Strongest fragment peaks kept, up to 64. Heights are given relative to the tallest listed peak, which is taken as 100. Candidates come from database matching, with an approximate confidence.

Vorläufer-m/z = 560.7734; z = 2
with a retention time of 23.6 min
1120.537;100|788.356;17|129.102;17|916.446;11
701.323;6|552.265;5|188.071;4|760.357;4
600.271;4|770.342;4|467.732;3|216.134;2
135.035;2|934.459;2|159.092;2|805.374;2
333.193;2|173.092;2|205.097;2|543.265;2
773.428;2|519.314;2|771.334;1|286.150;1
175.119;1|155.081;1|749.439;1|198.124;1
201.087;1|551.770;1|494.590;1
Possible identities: {"REQGETSKW": 0.99}
Modifications: none | Calculated monoisotopic mass: 1119.5309 Da | Protein match: Protein DOP1A (DOP1A, Q5JWR5) | Location: 713-721 | Taxon: Homo sapiens | Order taken from the database: R1-E2, Q3-E5
Annotated peaks: 1120.537: prec | 788.356: b7 | 916.446: b8 | 701.323: b6 | 552.265: prec-NH3^2 | 760.357: a7 | 600.271: b5 | 770.342: b7-H2O | 159.092: Imm-W | 333.193: y2 | 205.097: y1 | 771.334: b7-NH3 | 286.150: b2 | 551.770: prec-H2O^2

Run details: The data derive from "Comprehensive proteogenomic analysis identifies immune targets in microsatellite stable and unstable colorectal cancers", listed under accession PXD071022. Organism of origin: Homo sapiens. HLA class I immunopeptidomics of primary colorectal tumours was combined with matched RNA-seq. The aim was to find tumour-associated and aberrantly expressed tumour-specific antigens, and to test whether microsatellite-stable tumours are antigen poor compared with microsatellite-unstable ones. Each tumour gave one immunoprecipitation, injected twice. Experimental condition: material: primary tumor tissue (colon); clinical group: colorectal adenocarcinoma; extract: HLA class I peptides (W6/32 immunoprecipitation). The peptides went into the measurement without being digested by a protease. Run on Orbitrap Ascend.